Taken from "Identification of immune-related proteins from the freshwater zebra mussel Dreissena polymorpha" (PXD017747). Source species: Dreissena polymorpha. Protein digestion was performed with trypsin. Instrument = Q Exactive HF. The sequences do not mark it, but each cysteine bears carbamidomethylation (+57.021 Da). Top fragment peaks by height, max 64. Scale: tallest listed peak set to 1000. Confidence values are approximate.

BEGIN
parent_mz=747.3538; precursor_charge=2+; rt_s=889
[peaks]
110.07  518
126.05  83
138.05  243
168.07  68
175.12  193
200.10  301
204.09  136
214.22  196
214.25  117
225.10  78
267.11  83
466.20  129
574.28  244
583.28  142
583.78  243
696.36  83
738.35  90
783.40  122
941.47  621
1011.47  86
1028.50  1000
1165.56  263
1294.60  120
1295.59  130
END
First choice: AQEHSGTSGTTYVR - almost certain
Formula: C61H96N20O24
Explained intensity: 78%
Bond coverage: 7 of 13
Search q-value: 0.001
Peak labels: y1 +R 175.12; y6 696.36; y7 +S 783.40; y9 +GT 941.47; y10 +S 1028.50; y11 +H 1165.56; y11^2 583.28; y12 +E 1294.60; b2 +AQ 200.10; b4 +EH 466.20; y10-17 1011.47; y11-18^2 574.28; precursor-18^2 738.35; int. EH 267.11; imm H 110.07; y12+i 1295.59